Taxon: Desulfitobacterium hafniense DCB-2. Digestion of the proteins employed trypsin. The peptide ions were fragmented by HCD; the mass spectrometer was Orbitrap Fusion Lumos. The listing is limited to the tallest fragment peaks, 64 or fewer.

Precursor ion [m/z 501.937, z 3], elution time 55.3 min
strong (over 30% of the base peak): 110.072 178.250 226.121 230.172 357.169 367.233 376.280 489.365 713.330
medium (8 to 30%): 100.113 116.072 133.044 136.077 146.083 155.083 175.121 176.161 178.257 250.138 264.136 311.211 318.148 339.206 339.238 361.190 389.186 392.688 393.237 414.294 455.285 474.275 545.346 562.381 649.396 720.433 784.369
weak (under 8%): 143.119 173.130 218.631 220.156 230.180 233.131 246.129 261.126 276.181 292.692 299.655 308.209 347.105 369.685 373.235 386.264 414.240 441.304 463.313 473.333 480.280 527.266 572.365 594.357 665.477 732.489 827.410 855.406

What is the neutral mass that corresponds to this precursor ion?
Using (m/z − 1.00728) × 3, the mass is 1502.789 Da.

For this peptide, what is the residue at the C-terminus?
Lysine, K.

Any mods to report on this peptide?
Yes. To report: a TMT 6/10/11-plex tag on the N-terminus, carbamidomethylation on C2, carbamidomethylation on C7 and a TMT 6/10/11-plex tag on K9.

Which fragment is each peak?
{"376.280": "y1", "489.365": "y2", "649.396": "y3", "720.433": "y4", "367.233": "b1", "527.266": "b2", "264.136": "b2^2", "299.655": "b3^2", "713.330": "b4", "357.169": "b4^2", "784.369": "b5", "392.688": "b5^2", "855.406": "b6", "339.238": "a1", "827.410": "a6", "347.105": "internal C[+57.0215]AD", "110.072": "immonium H", "133.044": "immonium C(cam)", "230.172": "cleaved tag"}

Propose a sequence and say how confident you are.
#1 [+229.1629]-HC[+57.0215]ADAAC[+57.0215]LK[+229.1629] 0.99

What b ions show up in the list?
b1, b2, b3, b4, b5 and b6.